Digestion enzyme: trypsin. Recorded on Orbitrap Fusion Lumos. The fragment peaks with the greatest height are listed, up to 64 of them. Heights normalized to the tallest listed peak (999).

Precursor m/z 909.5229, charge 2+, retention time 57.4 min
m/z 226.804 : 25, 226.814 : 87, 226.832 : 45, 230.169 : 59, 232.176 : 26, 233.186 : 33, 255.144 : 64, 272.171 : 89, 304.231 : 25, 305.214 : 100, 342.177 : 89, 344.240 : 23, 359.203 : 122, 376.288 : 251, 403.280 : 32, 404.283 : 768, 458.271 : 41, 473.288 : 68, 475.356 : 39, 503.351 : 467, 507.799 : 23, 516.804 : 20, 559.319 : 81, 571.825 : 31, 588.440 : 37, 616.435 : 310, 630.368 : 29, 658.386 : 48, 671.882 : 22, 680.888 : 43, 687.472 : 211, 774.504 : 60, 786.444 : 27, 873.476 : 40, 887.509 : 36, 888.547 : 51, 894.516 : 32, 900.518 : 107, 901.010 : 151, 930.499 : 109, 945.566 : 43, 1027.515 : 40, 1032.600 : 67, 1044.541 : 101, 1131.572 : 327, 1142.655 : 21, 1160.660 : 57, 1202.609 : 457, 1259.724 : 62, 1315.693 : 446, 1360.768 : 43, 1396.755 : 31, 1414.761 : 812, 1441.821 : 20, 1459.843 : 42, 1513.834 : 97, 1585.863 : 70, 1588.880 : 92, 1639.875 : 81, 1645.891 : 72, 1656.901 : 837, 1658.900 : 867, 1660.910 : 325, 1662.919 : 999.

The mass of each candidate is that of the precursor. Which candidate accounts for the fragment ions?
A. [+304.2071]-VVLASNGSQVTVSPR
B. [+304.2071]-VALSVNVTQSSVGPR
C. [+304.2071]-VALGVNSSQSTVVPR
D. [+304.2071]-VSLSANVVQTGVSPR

Pick A, [+304.2071]-VVLASNGSQVTVSPR. Totals of matched b and y ions: 25 for A, 7 for B, 9 for C and 7 for D.

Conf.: 99%
Ion assignments: 255.144 is y2-NH3, 272.171 is y2, 305.214 is intact tag, 342.177 is y3-NH3, 359.203 is y3, 376.288 is a1, 404.283 is b1, 458.271 is y4, 475.356 is a2, 503.351 is b2, 559.319 is y5, 588.440 is a3, 616.435 is b3, 658.386 is y6, 687.472 is b4, 774.504 is b5, 786.444 is y7, 873.476 is y8, 888.547 is b6, 900.518 is precursor-H2O(2+), 901.010 is precursor-NH3(2+), 930.499 is y9, 945.566 is b7, 1027.515 is y10-NH3, 1032.600 is b8, 1044.541 is y10, 1131.572 is y11, 1142.655 is b9-H2O, 1160.660 is b9, 1202.609 is y12, 1259.724 is b10, 1315.693 is y13, 1360.768 is b11, 1396.755 is y14-H2O, 1414.761 is y14, 1441.821 is b12-H2O, 1459.843 is b12